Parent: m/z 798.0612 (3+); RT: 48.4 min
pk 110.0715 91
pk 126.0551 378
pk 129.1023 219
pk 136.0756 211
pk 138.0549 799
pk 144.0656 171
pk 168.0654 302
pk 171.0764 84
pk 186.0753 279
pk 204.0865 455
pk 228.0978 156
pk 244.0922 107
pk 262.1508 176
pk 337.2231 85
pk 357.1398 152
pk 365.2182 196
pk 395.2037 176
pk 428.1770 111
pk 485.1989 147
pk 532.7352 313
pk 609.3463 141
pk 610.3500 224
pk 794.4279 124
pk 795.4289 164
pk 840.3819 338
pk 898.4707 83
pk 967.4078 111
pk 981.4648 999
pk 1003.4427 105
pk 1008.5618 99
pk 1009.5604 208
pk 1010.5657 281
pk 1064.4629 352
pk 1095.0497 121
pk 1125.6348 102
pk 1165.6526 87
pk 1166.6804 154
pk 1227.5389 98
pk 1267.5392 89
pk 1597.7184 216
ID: unidentified

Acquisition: Sample organism: Homo sapiens. For digestion, trypsin was used. Instrument = Q Exactive; fragmentation = HCD.